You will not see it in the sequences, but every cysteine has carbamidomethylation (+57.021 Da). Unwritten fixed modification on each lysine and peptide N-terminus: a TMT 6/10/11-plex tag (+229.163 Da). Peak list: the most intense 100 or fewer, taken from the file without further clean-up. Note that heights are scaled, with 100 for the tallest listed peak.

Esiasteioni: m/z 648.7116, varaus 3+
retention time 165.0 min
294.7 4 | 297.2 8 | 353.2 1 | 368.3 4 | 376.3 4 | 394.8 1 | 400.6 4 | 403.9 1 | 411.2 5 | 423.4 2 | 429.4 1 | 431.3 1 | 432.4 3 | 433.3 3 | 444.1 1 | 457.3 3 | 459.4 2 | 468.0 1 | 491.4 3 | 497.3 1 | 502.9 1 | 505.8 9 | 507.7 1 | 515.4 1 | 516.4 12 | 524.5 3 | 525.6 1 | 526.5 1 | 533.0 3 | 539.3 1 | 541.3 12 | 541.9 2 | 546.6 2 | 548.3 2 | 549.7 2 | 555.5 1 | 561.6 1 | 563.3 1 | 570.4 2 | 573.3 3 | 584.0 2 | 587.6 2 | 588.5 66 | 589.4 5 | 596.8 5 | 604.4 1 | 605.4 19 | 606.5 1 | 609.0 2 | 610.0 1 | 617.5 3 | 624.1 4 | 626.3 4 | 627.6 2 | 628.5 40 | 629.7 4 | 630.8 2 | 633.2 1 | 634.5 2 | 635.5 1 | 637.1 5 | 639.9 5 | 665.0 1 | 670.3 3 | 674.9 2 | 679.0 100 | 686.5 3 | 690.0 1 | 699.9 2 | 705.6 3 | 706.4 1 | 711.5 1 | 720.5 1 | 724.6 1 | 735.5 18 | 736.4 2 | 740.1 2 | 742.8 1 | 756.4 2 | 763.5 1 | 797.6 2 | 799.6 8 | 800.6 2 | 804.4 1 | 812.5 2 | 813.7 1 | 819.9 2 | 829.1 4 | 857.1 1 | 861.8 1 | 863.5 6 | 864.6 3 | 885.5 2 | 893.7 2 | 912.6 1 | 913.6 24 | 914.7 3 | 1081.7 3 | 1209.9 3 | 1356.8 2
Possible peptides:
* EITIINPAQFPDK, firm, 99%
Molecular formula: C84[13C]8H148N18[15N]2O25
Calculated monoisotopic mass: 1943.1134 Da
Explained intensity: 62%
Protein match: Translation factor GUF1, mitochondrial (GUF1, Q8N442)
Precursor neutral mass: 1943.113 Da
Peaks accounted for: y1 (376.3) | y2 (491.4) | y3 (588.5) | y3²⁺ (294.7) | y4 (735.5) | y4²⁺ (368.3) | y5 (863.5) | y5²⁺ (432.4) | y7²⁺ (516.4) | b5 (799.6) | b6 (913.6) | b6²⁺ (457.3) | b7²⁺ (505.8) | b8 (1081.7) | b8²⁺ (541.3) | b9 (1209.9) | b9²⁺ (605.4) | b10²⁺ (679.0) | y3-H2O (570.4) | y3 13C (589.4) | y4 13C (736.4) | b5 13C (800.6) | y5 13C (864.6) | b6 13C (914.7)

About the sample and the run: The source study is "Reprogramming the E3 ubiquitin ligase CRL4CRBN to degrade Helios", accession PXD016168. Sample species: Homo sapiens. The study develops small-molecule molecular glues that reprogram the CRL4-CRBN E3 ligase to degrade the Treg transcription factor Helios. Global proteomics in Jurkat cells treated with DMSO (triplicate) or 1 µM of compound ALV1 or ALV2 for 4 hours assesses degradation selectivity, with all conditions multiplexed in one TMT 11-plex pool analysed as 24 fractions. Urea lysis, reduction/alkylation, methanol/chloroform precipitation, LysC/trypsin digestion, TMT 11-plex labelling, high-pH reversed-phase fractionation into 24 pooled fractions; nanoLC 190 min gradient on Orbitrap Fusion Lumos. Sample details: run type: fraction series; strain: Jurkat; material: cells; health: T-cell acute lymphoblastic leukemia cell line; time: 4 hours; tmt channels: vehicle (DMSO) x3, ALV1 1 µM, ALV2 1 µM; fraction: 17. The digesting enzyme was trypsin. Instrument used: Orbitrap Fusion Lumos. Fragmentation used: CID. Fragment masses are of low resolution, good to about 0.5 m/z.